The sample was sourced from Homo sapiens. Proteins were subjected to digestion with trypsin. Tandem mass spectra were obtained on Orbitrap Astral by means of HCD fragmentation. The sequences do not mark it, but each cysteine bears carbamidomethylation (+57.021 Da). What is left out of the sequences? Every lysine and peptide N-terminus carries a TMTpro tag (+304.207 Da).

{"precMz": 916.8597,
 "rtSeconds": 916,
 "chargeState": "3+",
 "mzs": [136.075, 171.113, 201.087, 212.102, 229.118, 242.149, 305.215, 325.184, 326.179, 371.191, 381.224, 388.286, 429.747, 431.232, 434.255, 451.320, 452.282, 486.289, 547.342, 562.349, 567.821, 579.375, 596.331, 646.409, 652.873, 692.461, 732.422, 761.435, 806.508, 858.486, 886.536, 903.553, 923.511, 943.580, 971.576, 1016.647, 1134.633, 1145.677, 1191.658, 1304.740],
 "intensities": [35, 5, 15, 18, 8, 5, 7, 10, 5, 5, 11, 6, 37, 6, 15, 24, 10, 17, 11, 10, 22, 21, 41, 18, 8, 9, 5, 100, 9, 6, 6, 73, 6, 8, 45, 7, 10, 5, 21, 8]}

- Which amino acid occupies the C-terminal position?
  It is lysine (K).

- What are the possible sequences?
  EIVDPLYGIAEVEIPNIQK (99%)

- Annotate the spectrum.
  136.08: Imm-Y; 171.11: internal GI; 201.09: internal AE; 212.10: internal PN; 229.12: internal EV; 242.15: internal IQ; 305.22: tag ion; 325.18: internal IPN; 371.19: internal GIAE; 434.26: b1; 451.32: y1; 452.28: y5²⁺; 547.34: b2; 562.35: y2-NH3; 579.38: y2; 646.41: b3; 692.46: y3; 761.44: b4; 806.51: y4; 858.49: b5; 886.54: y5-NH3; 903.55: y5; 943.58: a6; 971.58: b6; 1016.65: y6; 1134.63: b7; 1145.68: y7; 1191.66: b8; 1304.74: b9